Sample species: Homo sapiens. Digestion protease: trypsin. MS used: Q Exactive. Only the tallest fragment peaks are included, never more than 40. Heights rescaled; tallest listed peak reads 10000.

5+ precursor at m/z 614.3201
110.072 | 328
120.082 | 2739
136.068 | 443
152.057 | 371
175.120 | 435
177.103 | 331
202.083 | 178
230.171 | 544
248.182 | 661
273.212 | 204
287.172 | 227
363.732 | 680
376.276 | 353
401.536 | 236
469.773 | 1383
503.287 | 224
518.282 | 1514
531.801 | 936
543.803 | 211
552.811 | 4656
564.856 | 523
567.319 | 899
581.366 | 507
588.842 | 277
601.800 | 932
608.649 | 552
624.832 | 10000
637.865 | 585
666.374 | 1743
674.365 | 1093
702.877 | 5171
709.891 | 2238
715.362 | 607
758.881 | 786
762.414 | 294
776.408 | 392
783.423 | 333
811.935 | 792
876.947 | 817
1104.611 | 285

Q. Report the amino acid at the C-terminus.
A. Arginine (R)

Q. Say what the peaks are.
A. 175.12 y1 +R | 363.73 y4++ +K[+229.1629]GH | 469.77 y6++ +PD | 601.80 y8++ +PS[+79.9663] | 401.54 y8+++ | 715.36 y11++ +GGI | 758.88 y12++ +S | 503.29 b7++ | 531.80 b8++ +G | 567.32 b9++ +A | 624.83 b10++ +D | 674.37 b11++ +V | 702.88 b12++ +G | 776.41 b13++ +F | 876.95 b16++ +SGG | 1104.61 y8-H3PO4 | 552.81 y8-H3PO4++ | 637.87 y10-H3PO4++ | 666.37 y11-H3PO4++ | 709.89 y12-H3PO4++ | 783.42 y13-H3PO4++ | 811.94 y14-H3PO4++ | 202.08 internal SGG | 110.07 imm H | 120.08 imm F | 230.17 intact tag

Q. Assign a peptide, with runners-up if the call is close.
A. [+229.1629]-RQSSIFGGADVGFSGGIPS[+79.9663]PDK[+229.1629]GHR - 0.99